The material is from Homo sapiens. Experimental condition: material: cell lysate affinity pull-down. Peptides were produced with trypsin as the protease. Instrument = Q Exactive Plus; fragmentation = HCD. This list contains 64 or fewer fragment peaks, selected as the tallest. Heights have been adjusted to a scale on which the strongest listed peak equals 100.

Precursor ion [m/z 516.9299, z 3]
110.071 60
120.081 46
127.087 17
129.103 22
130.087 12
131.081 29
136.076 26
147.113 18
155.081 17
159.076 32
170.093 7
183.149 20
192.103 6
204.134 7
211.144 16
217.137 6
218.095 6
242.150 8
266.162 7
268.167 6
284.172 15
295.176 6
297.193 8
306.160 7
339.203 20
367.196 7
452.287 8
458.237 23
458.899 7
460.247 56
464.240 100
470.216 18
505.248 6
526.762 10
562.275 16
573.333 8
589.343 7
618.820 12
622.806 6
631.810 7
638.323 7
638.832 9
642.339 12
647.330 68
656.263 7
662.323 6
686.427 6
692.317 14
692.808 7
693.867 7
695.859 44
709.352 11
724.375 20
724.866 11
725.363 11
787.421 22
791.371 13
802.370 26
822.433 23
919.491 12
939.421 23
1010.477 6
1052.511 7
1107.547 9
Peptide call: TGPGLAIHC[+57.0215]MQVHK
Chance of being right: 0.99
Runners-up: none close
Monoisotopic mass: 1547.7701 Da
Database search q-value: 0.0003
Protein's organism: Homo sapiens
Neutral mass: 1547.768 Da
Termini: one end was not made by the enzyme
Residues the ladder does not order: M10-V12
What each peak is: H immonium 110.071, y1-H2O 129.103, y1-NH3 130.087, a2 131.081, y1 147.113, b2 159.076, internal GLA 242.150, y2-H2O 266.162, internal PGL 268.167, y2 284.172, internal PGLA 339.203, internal PGLAI 452.287, y12+++ 464.240, y7++ 470.216, y8++ 526.762, y9++ 562.275, internal PGLAIH 589.343, y10++ 618.820, y5 642.339, y11++ 647.330, y12++ 695.859, y13++ 724.375, y6 802.370, y7 939.421, y8 1052.511